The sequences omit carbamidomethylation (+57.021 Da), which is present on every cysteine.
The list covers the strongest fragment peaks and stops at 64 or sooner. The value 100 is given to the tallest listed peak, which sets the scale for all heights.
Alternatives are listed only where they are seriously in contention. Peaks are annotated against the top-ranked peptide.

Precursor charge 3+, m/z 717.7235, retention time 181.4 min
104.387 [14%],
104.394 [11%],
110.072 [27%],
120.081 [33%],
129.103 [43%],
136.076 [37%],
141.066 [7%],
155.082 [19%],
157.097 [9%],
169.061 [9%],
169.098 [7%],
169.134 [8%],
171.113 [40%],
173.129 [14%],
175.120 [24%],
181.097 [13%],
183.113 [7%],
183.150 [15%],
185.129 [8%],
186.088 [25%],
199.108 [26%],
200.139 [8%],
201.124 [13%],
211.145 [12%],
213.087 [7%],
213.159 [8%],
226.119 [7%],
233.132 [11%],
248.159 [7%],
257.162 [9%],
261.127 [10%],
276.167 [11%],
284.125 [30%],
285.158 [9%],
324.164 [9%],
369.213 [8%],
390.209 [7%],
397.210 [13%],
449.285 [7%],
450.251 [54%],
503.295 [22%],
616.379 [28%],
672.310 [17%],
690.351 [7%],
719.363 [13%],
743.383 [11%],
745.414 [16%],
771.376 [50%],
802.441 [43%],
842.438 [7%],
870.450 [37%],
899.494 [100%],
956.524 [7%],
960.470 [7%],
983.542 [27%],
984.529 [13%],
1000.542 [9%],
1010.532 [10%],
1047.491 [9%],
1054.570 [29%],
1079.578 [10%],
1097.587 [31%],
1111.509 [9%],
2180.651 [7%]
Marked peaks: 110.072 imm(H); 136.076 imm(Y); 155.082 internal PG; 169.098 internal AP; 171.113 internal AV; 175.120 y1; 181.097 internal PT-H2O; 185.129 internal LA; 186.088 b3; 199.108 internal PT; 213.159 internal VL; 257.162 a4; 276.167 y2; 284.125 internal PGE; 285.158 b4; 390.209 y3; 397.210 internal PGEL; 449.285 internal HVVL; 450.251 y8^2; 503.295 y4; 616.379 y5; 672.310 b7; 743.383 a8; 745.414 y6; 771.376 b8; 802.441 y7; 870.450 b9; 899.494 y8; 983.542 b10; 1000.542 y9; 1054.570 b11; 1079.578 y10-H2O; 1097.587 y10
Putative IDs: {"GGAVYSHVVLAPTPGELLNTR": "99%"}
Modified residues: none
Matched intensity: 70%
Organism: Bordetella bronchiseptica
Residues the ladder does not order: G1-A3, Y5-H7

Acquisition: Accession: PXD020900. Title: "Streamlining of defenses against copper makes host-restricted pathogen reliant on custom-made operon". Species: Bordetella bronchiseptica. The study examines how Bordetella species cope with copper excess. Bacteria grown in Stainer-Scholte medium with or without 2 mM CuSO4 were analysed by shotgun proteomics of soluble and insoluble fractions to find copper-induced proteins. Experimental condition: material: cells; medium: Stainer-Scholte medium. For digestion, trypsin was used. The instrument was Q Exactive.